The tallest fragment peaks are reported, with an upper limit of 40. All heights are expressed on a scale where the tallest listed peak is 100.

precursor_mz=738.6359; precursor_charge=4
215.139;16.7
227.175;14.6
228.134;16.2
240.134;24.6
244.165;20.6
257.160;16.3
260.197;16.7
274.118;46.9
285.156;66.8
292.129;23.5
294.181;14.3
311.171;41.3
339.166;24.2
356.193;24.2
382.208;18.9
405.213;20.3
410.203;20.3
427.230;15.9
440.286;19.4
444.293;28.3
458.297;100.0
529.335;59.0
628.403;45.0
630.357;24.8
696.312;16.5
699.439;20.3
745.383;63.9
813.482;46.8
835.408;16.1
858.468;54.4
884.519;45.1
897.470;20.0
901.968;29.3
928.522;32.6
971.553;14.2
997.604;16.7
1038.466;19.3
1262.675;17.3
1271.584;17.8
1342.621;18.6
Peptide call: GNLAAGGTGEARPLSETDWAIANAVAPTLK (confidence 90%)
Formula: C128H207N37O43; Theoretical neutral mass: 2950.5148 Da; Bond coverage: 11 of 29; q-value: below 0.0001; Species: Aliivibrio salmonicida; Neutral mass: 2950.514 Da; Stretches of unproven order: G1-L3, G6-A20, P27-T28, L29-K30
Peak assignments:
y4+	458.297
b3+	285.156
y5+	529.335
y8+	813.482
y9+	884.519
y6+	628.403
b4+	356.193
b4-NH3+	339.166
y7+	699.439
b5-NH3+	410.203
y4-H2O+	440.286
y10+	997.604
int. TL	215.139
y2+	260.197
a3+	257.160
int. NL	228.134
b5+	427.230

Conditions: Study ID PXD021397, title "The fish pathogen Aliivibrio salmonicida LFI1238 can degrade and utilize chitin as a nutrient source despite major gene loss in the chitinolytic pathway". Species: Aliivibrio salmonicida LFI1238. Experimental condition: strain: LFI1238; medium: minimal medium with 1% beta-chitin as sole carbon source; time: mid-exponential phase. The digesting enzyme was trypsin. Data were collected with HCD fragmentation on Q Exactive.